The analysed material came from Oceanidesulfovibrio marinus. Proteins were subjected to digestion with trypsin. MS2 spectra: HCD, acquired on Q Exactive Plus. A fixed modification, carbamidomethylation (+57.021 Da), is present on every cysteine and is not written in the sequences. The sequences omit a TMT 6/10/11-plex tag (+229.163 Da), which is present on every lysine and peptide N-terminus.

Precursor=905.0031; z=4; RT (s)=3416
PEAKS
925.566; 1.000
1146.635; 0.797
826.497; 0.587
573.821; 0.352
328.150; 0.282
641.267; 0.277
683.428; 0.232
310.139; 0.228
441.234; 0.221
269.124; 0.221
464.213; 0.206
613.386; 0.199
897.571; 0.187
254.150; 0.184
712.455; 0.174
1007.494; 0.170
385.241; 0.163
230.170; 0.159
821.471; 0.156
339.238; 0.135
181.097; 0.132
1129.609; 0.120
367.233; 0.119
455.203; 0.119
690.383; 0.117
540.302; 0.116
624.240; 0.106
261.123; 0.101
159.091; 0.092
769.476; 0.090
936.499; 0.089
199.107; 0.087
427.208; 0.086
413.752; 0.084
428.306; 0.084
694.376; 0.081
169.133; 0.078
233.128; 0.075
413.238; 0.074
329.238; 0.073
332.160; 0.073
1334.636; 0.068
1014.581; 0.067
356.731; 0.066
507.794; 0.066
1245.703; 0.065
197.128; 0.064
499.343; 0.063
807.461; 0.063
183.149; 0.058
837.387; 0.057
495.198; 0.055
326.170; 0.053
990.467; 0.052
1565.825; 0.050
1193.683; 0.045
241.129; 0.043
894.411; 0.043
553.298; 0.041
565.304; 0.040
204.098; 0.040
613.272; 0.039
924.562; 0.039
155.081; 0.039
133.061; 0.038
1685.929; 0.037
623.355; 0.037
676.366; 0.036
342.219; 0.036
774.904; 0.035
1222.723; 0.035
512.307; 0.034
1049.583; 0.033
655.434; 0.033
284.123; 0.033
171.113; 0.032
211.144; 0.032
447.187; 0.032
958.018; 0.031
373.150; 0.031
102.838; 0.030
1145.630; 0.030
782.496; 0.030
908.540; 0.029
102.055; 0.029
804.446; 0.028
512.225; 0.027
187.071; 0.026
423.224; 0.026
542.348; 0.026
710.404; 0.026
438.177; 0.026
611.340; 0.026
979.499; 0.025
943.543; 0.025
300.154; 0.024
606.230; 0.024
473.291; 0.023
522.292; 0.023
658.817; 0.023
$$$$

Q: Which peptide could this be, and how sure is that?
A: {"VVANVGGVPGNWGEPVGLPTEIVPLDKPYAN": "99%"}

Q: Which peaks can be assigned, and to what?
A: b8+ = 925.57, y8+ = 1146.64, b7+ = 826.50, y8++ = 573.82, int(PTE) = 328.15, int(PGNWGE) = 641.27, int(PLDK) = 683.43, int(PTE-H2O) = 310.14, int(LPTE) = 441.23, int(PGN) = 269.12, y4+ = 464.21, b4+ = 613.39, a8+ = 897.57, int(GVP) = 254.15, b5+ = 712.46, tag ion = 230.17, y5+ = 821.47, int(PT-H2O) = 181.10, y8-NH3+ = 1129.61, int(PVGL) = 367.23, int(PGNW) = 455.20, int(PTEIV) = 540.30, int(PY) = 261.12, Imm-W = 159.09, b6+ = 769.48, y6+ = 936.50, int(PT) = 199.11, b2+ = 428.31, int(VP-CO) = 169.13, int(PY-CO) = 233.13, b1+ = 329.24, int(PYA) = 332.16, y9+ = 1245.70, int(VP) = 197.13, b3+ = 499.34, int(LP-CO) = 183.15, int(EPV) = 326.17, b14+ = 1565.83, b11+ = 1193.68, y8-NH3++ = 565.30, y2+ = 204.10, int(PG) = 155.08, y1+ = 133.06, y13+ = 1685.93, y9++ = 623.36, y7+ = 1049.58, int(GEP) = 284.12, int(VA) = 171.11, int(LP) = 211.14, y4-NH3+ = 447.19, int(WGE) = 373.15, b8-NH3+ = 908.54, Imm-E = 102.06, y5-NH3+ = 804.45, int(PGNWG) = 512.23, y2-NH3+ = 187.07, int(PLDKPY) = 943.54, int(DK) = 473.29

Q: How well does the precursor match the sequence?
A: Using the theoretical m/z of 904.9999, one obtains an error of +3.5 ppm.

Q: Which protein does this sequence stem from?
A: DUF4198 domain-containing protein (DQK91_18590, A0A6P1ZCS2), residues 137 to 167.